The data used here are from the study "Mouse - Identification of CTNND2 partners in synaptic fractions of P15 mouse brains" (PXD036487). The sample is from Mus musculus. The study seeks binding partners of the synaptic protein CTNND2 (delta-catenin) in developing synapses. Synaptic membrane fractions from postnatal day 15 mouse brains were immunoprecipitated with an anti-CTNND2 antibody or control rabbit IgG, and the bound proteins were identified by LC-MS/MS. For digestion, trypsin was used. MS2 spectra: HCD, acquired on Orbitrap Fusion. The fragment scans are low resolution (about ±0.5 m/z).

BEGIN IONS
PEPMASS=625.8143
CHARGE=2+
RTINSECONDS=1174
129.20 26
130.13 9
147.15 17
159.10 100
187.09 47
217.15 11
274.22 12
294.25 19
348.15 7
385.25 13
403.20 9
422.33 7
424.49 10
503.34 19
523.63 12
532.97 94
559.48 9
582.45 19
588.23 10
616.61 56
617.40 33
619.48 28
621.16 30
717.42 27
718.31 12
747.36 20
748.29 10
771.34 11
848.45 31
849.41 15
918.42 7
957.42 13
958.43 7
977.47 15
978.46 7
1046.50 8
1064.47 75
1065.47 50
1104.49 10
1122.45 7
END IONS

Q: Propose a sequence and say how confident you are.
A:
1. SVSEMASHKFK (99%)

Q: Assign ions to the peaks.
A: y1-18 = 129.20, y1 = 147.15, a2 = 159.10, b2 = 187.09, b3 = 274.22, y2 = 294.25, b4-18 = 385.25, b4 = 403.20, y3 = 422.33, y9^2 = 532.97, y4 = 559.48, y10^2 = 582.45, prec-18^2 = 616.61, y6 = 717.42, y6 isotope = 718.31, y7 = 848.45, y7 isotope = 849.41, b9 = 957.42, b9 isotope = 958.43, y8 = 977.47, y8 isotope = 978.46, y9-18 = 1046.50, y9 = 1064.47, y9 isotope = 1065.47, b10 = 1104.49